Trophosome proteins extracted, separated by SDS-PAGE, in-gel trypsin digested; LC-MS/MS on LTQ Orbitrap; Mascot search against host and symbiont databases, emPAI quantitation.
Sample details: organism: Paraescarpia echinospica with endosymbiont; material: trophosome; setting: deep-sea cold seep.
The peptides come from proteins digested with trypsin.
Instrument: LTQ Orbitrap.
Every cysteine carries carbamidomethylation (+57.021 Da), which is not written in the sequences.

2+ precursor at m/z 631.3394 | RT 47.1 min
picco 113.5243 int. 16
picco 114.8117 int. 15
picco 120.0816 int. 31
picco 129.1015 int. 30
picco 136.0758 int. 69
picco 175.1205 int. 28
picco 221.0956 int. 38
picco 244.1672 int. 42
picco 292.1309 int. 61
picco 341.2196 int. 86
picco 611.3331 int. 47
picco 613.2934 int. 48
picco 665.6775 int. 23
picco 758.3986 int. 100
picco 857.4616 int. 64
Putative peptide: YGALVFAVEHR
Assignment confidence: firm, 99%
PTMs: none
Molecular formula: C59H88N16O15
Monoisotopic mass: 1260.6615 Da
Precursor mass error: +2.2 ppm
Intensity explained: 75%
Bonds covered: 6 of 10
Order not shown by the fragments: Y1-G2, A7-H10
Fragment matches: y1 (175.1205); y5 (611.3331); y6 (758.3986); y7 (857.4616); b2 (221.0956); b3 (292.1309); internal GALV (341.2196); imm F (120.0816); imm Y (136.0758)